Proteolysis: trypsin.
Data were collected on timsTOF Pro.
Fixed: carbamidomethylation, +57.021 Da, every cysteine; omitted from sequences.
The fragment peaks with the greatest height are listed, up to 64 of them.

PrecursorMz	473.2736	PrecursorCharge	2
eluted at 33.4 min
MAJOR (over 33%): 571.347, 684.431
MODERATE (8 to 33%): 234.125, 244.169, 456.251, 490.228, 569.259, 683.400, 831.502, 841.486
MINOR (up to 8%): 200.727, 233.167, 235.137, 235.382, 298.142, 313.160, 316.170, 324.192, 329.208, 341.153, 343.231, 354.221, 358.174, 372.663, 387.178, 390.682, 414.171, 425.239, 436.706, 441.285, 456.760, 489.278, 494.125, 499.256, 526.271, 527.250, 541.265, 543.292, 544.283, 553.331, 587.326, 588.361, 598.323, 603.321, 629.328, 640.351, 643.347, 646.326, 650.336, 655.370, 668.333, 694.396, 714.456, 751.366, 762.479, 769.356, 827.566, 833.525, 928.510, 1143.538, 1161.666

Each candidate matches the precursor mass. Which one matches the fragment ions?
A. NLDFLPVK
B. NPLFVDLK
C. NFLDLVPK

C
Count the b and y ions that match: 4 for A, 1 for B and 7 for C.

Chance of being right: 99%
Annotated peaks:
684.431  y6
571.347  y5
831.502  y7
244.169  y2
490.228  b4
234.125  a2
603.321  b5
358.174  b3-NH3
343.231  y3
425.239  internal DLVP
553.331  y5-H2O